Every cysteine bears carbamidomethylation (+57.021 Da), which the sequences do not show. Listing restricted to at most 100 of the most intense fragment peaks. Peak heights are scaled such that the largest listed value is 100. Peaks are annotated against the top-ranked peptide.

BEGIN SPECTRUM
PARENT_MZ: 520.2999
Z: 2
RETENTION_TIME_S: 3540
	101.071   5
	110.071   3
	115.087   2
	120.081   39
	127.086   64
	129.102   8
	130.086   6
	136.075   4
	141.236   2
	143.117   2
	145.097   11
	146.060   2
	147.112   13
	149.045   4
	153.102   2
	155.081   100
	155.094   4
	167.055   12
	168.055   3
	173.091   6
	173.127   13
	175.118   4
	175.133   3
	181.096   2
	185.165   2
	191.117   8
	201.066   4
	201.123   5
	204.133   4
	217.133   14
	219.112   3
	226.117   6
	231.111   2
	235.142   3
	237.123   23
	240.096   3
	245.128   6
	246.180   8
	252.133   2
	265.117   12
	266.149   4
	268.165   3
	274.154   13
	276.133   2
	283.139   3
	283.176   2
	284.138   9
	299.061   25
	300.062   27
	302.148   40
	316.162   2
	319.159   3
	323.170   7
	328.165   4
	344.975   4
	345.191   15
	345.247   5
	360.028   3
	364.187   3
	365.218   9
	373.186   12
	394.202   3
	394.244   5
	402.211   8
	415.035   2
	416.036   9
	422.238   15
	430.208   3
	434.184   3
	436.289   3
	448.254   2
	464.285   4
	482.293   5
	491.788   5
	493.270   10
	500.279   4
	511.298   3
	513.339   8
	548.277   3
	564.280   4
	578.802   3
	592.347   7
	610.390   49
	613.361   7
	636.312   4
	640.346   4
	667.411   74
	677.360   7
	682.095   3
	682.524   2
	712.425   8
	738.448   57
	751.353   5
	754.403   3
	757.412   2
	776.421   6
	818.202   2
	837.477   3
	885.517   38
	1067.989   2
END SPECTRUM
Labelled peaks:
- y1 +K, 147.112
- y2 +V, 246.180
- y3 +V, 345.247
- y5 +PA, 513.339
- y6 +P, 610.390
- y7 +G, 667.411
- y8 +A, 738.448
- y9 +F, 885.517
- y10++ +P, 491.788
- b2 +GP, 155.081
- b3 +F, 302.148
- b4 +A, 373.186
- b5 +G, 430.208
- y1-H2O, 129.102
- y1-NH3, 130.086
- b3-H2O, 284.138
- a2, 127.086
- a3, 274.154
- a4, 345.191
- a5, 402.211
- prec-H2O++, 511.298
- internal FA-CO, 191.117
- internal PF-CO, 217.133
- internal FA, 219.112
- internal AGP, 226.117
- internal PF, 245.128
- internal GPP, 252.133
- internal PPA, 266.149
- internal PAV, 268.165
- internal FAG, 276.133
- internal PFA, 316.162
- internal AGPP, 323.170
- internal PPAV, 365.218
- internal PPAVV, 464.285
- imm. F, 120.081
Peptide call: GPFAGPPAVVK (high)
Calculated mass: 1038.5862 Da; Explained intensity: 65%; Backbone bonds with an ion: 9 of 10; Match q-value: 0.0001; Measured neutral mass: 1038.585 Da

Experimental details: organism=Marchantia polymorpha. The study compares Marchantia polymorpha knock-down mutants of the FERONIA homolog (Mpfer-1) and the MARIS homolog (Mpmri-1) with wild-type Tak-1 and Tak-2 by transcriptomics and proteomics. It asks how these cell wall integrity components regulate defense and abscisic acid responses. enzyme=trypsin. MS2 spectra: HCD, acquired on Q Exactive Plus.